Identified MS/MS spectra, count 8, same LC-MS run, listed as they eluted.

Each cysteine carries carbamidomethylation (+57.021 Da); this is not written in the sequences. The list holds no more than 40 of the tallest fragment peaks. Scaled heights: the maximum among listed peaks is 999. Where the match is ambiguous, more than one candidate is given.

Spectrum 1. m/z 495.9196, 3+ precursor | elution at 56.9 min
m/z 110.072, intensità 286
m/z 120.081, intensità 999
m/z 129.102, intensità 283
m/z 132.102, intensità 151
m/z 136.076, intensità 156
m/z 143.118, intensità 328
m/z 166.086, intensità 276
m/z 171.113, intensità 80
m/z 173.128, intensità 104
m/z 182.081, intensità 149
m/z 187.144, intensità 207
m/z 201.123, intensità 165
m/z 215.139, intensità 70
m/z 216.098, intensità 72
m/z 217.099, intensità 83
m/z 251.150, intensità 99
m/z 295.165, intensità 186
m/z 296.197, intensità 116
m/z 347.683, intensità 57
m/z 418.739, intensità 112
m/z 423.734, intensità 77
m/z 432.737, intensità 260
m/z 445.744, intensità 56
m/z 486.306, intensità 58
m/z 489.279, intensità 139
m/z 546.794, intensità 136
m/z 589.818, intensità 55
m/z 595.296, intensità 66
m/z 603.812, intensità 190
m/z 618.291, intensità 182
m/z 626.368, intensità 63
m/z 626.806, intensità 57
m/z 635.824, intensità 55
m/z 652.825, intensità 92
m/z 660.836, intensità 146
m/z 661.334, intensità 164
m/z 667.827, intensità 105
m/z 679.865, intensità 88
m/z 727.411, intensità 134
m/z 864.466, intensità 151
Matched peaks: 166.09 is y1+; 171.11 is b2+; 727.41 is b7+; 864.47 is b8+; 432.74 is b8++; 489.28 is b9++; 546.79 is b10++; 603.81 is b11++; 660.84 is b12++; 423.73 is b8-H2O++; 595.30 is b11-NH3++; 143.12 is a2+; 187.14 is internal IT-CO; 215.14 is internal IT; 251.15 is internal HL; 110.07 is imm. H; 120.08 is imm. F; 661.33 is b12++ iso1
Proposed sequence: AVDRAITHLN[Deamidated]NNF
Match probability: 85%
Close rivals: AVDRAITHLNN[Deamidated]NF (15%)
Calculated monoisotopic mass: 1484.7372 Da; From protein: Heterogeneous nuclear ribonucleoprotein L (HNRNPL, P14866); Taxon: Homo sapiens; Order taken from the database: A1-V2, D3-T7

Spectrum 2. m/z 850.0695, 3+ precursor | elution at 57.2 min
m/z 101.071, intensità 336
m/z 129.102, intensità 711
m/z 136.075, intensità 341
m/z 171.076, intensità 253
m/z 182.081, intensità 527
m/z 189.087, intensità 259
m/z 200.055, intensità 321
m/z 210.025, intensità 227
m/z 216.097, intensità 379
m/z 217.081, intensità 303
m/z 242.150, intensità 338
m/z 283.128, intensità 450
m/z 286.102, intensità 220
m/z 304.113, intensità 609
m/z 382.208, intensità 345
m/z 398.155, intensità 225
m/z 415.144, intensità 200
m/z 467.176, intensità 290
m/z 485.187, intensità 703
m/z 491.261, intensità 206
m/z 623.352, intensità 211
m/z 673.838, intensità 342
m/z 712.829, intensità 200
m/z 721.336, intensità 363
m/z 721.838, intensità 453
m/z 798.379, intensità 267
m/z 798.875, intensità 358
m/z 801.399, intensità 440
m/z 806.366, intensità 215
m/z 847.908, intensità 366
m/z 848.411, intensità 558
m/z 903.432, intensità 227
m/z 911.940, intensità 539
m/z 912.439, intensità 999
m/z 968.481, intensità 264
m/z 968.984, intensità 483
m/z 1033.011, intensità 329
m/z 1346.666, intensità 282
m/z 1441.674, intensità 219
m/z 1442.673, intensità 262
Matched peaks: 182.08 is y1+; 283.13 is y2+; 398.16 is y3+; 485.19 is y4+; 216.10 is b2+; 491.26 is b4+; 806.37 is b7+; 1441.67 is b13+; 721.34 is b13++; 798.38 is b15++; 847.91 is b16++; 911.94 is b17++; 968.48 is b18++; 467.18 is y4-H2O+; 712.83 is b13-NH3++; 286.10 is internal SN[Deamidated]T-H2O; 304.11 is internal SN[Deamidated]T; 382.21 is internal QPGV; 623.35 is internal PGVQLQ; 101.07 is imm. Q; 136.08 is imm. Y; 721.84 is b13++ iso1; 798.88 is b15++ iso1; 848.41 is b16++ iso1; 912.44 is b17++ iso1; 968.98 is b18++ iso1; 1442.67 is b13+ iso1
Proposed sequence: NTKFEGEPATHTQPGVQLQSN[Deamidated]TY
Match probability: 98%
Close rivals: none
Calculated monoisotopic mass: 2547.1878 Da; From protein: Septin-6 (SEPTIN6, Q14141); Taxon: Homo sapiens; Order taken from the database: N1-T2, K3-F4, E5-E7, P8-Q13, P14-G15

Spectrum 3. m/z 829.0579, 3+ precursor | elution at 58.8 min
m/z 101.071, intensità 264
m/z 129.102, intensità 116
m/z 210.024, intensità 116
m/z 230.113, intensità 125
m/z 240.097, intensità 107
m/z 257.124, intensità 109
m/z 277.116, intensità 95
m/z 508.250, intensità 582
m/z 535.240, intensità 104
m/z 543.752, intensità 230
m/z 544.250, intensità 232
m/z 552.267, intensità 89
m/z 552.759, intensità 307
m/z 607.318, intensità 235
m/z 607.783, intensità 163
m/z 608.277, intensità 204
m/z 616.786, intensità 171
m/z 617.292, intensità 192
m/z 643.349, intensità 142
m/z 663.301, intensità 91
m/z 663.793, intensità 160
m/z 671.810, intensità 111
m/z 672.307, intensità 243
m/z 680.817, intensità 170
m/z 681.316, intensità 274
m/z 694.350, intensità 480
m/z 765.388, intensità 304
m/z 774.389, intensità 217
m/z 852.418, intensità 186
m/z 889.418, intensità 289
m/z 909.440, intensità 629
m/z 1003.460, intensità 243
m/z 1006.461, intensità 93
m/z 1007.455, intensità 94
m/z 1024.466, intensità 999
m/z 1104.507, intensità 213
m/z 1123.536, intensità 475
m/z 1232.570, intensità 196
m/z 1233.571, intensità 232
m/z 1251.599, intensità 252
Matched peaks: 508.25 is y4+; 607.32 is y5+; 694.35 is y6+; 765.39 is y7+; 852.42 is y8+; 909.44 is y9+; 1024.47 is y10+; 1123.54 is y11+; 1251.60 is y12+; 230.11 is b2+; 643.35 is b6+; 774.39 is b7+; 889.42 is b8+; 1003.46 is b9+; 1104.51 is b10+; 552.76 is b10++; 1232.57 is b11+; 616.79 is b11++; 680.82 is b12++; 277.12 is y2-H2O+; 1006.46 is y10-H2O+; 617.29 is y12-H2O++; 543.75 is b10-H2O++; 544.25 is b10-NH3++; 607.78 is b11-H2O++; 608.28 is b11-NH3++; 671.81 is b12-H2O++; 672.31 is b12-NH3++; 101.07 is a1+; 257.12 is internal QQ; 681.32 is b12++ iso1; 1233.57 is b11+ iso1
Proposed sequence: QTRVSAMDNTQQVDGSASVGREF at M+2
Match probability: 98%
Close rivals: none
Calculated monoisotopic mass: 2482.1507 Da; From protein: Band 4.1-like protein 1 (EPB41L1, Q9H4G0); Taxon: Homo sapiens; Order taken from the database: Q1-T2, R3-A6, G20-F23

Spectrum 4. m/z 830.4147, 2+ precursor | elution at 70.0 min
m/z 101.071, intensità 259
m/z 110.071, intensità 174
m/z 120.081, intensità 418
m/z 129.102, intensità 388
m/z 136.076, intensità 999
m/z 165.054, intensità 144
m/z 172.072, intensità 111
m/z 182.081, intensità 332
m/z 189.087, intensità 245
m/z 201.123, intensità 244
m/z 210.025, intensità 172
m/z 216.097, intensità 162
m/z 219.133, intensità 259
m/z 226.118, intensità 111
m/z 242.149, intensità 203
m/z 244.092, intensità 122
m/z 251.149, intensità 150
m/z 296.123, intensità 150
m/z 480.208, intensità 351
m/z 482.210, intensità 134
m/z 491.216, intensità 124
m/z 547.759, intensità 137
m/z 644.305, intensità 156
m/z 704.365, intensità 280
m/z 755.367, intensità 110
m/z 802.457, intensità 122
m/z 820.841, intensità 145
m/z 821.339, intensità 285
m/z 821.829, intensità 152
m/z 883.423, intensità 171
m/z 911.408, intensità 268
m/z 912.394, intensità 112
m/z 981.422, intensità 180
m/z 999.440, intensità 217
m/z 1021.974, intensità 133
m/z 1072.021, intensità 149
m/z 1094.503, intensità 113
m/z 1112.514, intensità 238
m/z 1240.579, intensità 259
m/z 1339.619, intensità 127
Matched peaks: 219.13 is y2+; 251.15 is b2+; 999.44 is b10+; 1112.51 is b11+; 1240.58 is b12+; 201.12 is y2-H2O+; 981.42 is b10-H2O+; 491.22 is b10-H2O++; 1094.50 is b11-H2O+; 547.76 is b11-H2O++; 755.37 is b15-H2O++; 101.07 is imm. Q; 110.07 is imm. H
Proposed sequence: IHGTEGTDSTLQVTSL at M+1
Match probability: 90%
Close rivals: none
Calculated monoisotopic mass: 1657.8159 Da; From protein: Myotubularin-related protein 9 (MTMR9, Q96QG7); Taxon: Homo sapiens; Order taken from the database: I1-H2, G3-T10, V13-T14, S15-L16

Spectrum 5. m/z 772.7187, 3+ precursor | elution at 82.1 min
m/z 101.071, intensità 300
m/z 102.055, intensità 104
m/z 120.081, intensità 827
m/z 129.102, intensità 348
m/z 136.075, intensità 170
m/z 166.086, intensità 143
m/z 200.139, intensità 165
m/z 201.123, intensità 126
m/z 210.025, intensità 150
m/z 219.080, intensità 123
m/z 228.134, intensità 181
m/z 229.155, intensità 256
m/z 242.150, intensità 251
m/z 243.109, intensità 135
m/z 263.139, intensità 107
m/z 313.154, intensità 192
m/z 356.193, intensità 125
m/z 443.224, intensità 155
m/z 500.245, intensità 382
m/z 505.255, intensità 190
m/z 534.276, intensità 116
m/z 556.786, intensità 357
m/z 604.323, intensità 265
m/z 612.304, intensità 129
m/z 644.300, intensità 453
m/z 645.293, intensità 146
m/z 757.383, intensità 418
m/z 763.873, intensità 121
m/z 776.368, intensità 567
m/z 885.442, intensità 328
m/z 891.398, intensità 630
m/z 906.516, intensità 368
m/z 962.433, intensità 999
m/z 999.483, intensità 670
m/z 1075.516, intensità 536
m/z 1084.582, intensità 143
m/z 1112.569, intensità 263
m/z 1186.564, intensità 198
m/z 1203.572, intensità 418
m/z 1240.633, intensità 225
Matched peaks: 505.26 is y4+; 604.32 is y5+; 776.37 is y7+; 891.40 is y8+; 962.43 is y9+; 1075.52 is y10+; 1203.57 is y11+; 644.30 is b6+; 757.38 is b7+; 885.44 is b8+; 443.22 is b8++; 999.48 is b9+; 500.25 is b9++; 1112.57 is b10+; 556.79 is b10++; 1240.63 is b11+; 612.30 is b11-NH3++; 200.14 is internal NI-CO; 228.13 is internal NI; 242.15 is internal IQ; 243.11 is internal QN; 356.19 is internal IQN; 101.07 is imm. Q; 102.06 is imm. E
Proposed sequence: ARDATEIQNIQIADGDVCRGL at M+1
Match probability: 99%
Close rivals: none
Calculated monoisotopic mass: 2314.1336 Da; From protein: Vacuolar protein sorting-associated protein 26C (VPS26C, O14972); Taxon: Homo sapiens; Order taken from the database: A1-E6, G15-D16, C18-L21

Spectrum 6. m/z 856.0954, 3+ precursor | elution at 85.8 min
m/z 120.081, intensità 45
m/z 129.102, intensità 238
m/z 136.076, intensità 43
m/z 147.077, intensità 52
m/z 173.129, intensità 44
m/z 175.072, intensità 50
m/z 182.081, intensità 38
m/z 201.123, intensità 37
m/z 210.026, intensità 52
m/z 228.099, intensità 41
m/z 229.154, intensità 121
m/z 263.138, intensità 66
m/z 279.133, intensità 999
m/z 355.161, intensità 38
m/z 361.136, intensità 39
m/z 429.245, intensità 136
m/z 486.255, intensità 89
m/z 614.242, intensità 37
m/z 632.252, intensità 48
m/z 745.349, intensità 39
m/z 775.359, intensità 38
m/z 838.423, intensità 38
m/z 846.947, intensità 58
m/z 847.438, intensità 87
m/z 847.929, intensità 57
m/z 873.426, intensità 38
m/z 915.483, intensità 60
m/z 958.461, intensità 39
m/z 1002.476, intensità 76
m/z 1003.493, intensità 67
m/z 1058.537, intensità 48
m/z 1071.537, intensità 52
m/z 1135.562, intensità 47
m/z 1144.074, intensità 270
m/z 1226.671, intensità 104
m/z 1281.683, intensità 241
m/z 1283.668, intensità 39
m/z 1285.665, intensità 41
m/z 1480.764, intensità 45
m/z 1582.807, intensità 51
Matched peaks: 182.08 is y1+; 279.13 is y2+; 175.07 is b2+; 361.14 is b4+; 632.25 is b7+; 873.43 is b9+; 1002.48 is b10+; 1058.54 is b19++; 1144.07 is b21++; 838.42 is y14-NH3++; 228.10 is b3-H2O+; 614.24 is b7-H2O+; 1135.56 is b21-NH3++; 147.08 is a2+; 120.08 is imm. F; 136.08 is imm. Y
Proposed sequence: SSADEAALKEPIIKKFEEEGNPY at M+1
Match probability: 90%
Close rivals: none
Calculated monoisotopic mass: 2564.2646 Da; From protein: Methylcrotonoyl-CoA carboxylase beta chain, mitochondrial (MCCC2, Q9HCC0); Taxon: Homo sapiens; Order taken from the database: A3-D4, E5-A7, L8-K9, P11-E19, G20-N21

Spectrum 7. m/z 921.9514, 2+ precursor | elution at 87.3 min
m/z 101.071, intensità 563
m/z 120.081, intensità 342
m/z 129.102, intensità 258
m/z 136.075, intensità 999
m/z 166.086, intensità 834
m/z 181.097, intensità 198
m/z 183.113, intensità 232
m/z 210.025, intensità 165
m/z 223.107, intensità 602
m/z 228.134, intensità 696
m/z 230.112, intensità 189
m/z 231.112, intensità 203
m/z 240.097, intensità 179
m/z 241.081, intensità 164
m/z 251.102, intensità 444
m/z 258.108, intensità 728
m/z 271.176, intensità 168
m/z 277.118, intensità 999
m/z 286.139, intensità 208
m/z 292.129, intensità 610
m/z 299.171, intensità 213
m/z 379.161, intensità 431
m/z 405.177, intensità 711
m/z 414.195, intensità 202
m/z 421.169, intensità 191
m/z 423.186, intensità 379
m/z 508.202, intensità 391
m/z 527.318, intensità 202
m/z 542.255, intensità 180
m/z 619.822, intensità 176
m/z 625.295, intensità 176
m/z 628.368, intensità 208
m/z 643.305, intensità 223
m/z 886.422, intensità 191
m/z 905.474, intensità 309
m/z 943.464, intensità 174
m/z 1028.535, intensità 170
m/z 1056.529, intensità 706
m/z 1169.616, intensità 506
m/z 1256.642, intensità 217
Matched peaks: 166.09 is y1+; 423.19 is y3+; 228.13 is b3+; 299.17 is b4+; 414.20 is b5+; 542.26 is b6+; 643.31 is b7+; 886.42 is b9+; 1056.53 is b11+; 1169.62 is b12+; 1256.64 is b13+; 277.12 is y2-H2O+; 405.18 is y3-H2O+; 625.30 is b7-H2O+; 619.82 is b13-H2O++; 101.07 is a2+; 271.18 is a4+; 1028.54 is a11+; 223.11 is internal SY-CO; 230.11 is internal QT; 240.10 is internal QE-H2O; 251.10 is internal SY; 258.11 is internal QE; 286.14 is internal VAD; 292.13 is internal YQ; 379.16 is internal SYQ; 421.17 is internal YQE; 508.20 is internal SYQE; 120.08 is imm. F; 136.08 is imm. Y
Proposed sequence: AGVADQTKDGLISYQEF at M+1
Match probability: 99%
Close rivals: none
Calculated monoisotopic mass: 1840.8843 Da; From protein: Electrogenic aspartate/glutamate antiporter SLC25A12, mitochondrial (SLC25A12, O75746); Taxon: Homo sapiens; Order taken from the database: A1-V3, K8-D9, G10-L11, Q15-E16

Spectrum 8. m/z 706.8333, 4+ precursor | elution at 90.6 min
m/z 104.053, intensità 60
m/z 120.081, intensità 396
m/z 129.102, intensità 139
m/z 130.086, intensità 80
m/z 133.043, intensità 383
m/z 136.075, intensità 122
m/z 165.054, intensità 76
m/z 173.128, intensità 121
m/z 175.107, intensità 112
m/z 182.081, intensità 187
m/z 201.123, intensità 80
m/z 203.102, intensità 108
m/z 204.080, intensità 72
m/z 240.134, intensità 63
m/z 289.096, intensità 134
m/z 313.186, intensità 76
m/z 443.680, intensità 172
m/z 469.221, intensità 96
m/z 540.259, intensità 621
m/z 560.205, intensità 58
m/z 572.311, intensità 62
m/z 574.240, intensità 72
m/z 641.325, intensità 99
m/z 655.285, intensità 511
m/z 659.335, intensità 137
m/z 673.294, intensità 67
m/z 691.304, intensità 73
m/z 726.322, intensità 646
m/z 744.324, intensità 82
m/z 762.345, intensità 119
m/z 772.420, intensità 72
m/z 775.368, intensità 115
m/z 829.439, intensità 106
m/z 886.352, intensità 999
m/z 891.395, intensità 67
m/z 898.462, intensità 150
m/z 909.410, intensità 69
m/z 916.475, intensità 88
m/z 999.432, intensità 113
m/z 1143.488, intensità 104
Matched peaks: 182.08 is y1+; 469.22 is y3+; 540.26 is y4+; 655.29 is y5+; 726.32 is y6+; 886.35 is y7+; 443.68 is y7++; 999.43 is y8+; 1143.49 is y10+; 203.10 is b2+; 691.30 is b6+; 762.35 is b7+; 909.41 is b8+; 673.29 is b6-H2O+; 891.40 is b8-H2O+; 775.37 is b15-H2O++; 175.11 is a2+; 173.13 is internal SI-CO; 201.12 is internal SI; 289.10 is internal CQ; 313.19 is internal PSK; 104.05 is imm. M; 120.08 is imm. F; 133.04 is imm. C(cam); 136.08 is imm. Y
Proposed sequence: TTCQSIAFPSKTSASIGSLCADARMY at M+1
Match probability: 90%
Close rivals: none
Calculated monoisotopic mass: 2822.3037 Da; From protein: Myelin proteolipid protein (PLP1, P60201); Taxon: Homo sapiens; Order taken from the database: C3-I6, P9-I16, G17-S18, R24-M25

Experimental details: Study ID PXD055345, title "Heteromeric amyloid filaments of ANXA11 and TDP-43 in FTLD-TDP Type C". The sample is from Homo sapiens. Experimental condition: material: prefrontal cortex, sarkosyl-insoluble filament extract; clinical group: FTLD-TDP type C; extract: sarkosyl-insoluble, chymotrypsin digest; fraction: 2. Protease for the digest: chymotrypsin. Acquisition: HCD on Q Exactive Plus.